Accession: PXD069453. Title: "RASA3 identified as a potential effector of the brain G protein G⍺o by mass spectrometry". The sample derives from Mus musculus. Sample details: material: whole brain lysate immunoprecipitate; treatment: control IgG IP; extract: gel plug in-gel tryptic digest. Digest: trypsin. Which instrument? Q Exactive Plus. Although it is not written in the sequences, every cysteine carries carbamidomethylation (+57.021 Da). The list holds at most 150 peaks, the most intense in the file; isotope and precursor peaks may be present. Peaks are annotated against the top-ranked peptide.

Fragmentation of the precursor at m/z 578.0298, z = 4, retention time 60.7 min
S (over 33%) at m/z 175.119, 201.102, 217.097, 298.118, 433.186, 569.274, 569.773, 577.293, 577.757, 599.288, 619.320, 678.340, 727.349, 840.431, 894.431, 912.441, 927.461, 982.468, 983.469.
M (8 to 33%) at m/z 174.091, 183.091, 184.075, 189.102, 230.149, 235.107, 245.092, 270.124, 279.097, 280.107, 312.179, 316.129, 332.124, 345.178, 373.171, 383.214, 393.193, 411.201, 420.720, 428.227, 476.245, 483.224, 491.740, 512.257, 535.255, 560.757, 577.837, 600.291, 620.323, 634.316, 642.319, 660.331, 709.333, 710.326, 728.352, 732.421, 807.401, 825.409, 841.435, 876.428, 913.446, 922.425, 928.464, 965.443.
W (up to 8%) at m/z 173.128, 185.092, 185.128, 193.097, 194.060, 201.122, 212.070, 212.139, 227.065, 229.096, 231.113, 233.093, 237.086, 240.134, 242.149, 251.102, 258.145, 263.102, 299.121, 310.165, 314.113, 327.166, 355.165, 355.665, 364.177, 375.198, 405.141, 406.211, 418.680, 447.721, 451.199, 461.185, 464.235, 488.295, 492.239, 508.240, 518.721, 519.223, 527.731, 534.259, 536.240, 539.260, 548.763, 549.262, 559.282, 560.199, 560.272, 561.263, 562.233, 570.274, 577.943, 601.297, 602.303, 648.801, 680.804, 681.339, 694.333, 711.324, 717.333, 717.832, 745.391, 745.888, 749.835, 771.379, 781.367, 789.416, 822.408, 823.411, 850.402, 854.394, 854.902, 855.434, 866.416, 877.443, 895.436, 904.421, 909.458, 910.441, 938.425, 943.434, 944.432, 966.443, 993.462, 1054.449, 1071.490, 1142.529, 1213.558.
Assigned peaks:
y3+ 406.211
y4+ 535.255
y5+ 634.316
y6+ 771.379
y8+ 943.434
y9+ 1071.490
y9++ 536.240
y10+ 1142.529
y11+ 1213.558
y12++ 680.804
y15++ 854.394
b2+ 230.149
b3+ 345.178
b5++ 258.145
b6+ 602.303
y9-NH3+ 1054.449
y9-NH3++ 527.731
y12-CH4SO++ 648.801
b2-H2O+ 212.139
b3-H2O+ 327.166
y15++ isotope 854.902
y8+ isotope 944.432
Putative peptide: TKN(deam)GLSPLHM(ox)AAQGDHVECVK (0.60)
Measured neutral mass: 2308.090 Da